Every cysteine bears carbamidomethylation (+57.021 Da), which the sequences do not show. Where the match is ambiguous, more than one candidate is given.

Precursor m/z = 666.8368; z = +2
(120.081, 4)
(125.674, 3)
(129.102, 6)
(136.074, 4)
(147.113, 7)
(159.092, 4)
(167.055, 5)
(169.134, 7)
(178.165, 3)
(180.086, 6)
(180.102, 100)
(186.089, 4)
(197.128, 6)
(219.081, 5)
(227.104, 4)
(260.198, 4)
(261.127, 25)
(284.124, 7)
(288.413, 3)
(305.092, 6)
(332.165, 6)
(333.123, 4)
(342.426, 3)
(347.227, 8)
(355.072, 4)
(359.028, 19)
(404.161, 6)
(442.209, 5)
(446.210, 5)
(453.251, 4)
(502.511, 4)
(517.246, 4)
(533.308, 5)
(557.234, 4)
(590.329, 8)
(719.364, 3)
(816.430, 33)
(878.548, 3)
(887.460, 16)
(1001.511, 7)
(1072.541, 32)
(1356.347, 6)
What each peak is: 816.430: y7; 1072.541: y10; 261.127: b2; 887.460: y8; 347.227: y3; 590.329: y5; 147.113: y1; 1001.511: y9; 284.124: PEG internal; 129.102: y1-H2O; 332.165: b3; 197.128: b2-CH4SO; 404.161: M[Oxidation]ANA internal; 446.210: b4; 219.081: M[Oxidation]A internal; 533.308: y4; 159.092: W immonium; 517.246: b5; 333.123: M[Oxidation]AN internal; 186.089: AN internal; 227.104: PE internal; 260.198: y2; 557.234: PEGWS internal; 719.364: y6
Ranking:
* IM[Oxidation]ANAPEGWSLK (confidence 99%)
Mods: oxidation on M2
Elemental formula: C59H93N15O18S
Monoisotopic mass: 1331.6544 Da
Explained intensity: 52%
Species: Sordaria macrospora
Observed mass: 1331.659 Da
Peptide ends: one end was not made by the enzyme
Order not fixed by the main ion series: I1-M2

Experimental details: The biological source of the sample is Sordaria macrospora. Conditions of this sample: genotype: wild type; medium: SWG medium. Proteolytic enzyme: trypsin. The fragmentation method was HCD, and the measurements were made on Q Exactive HF.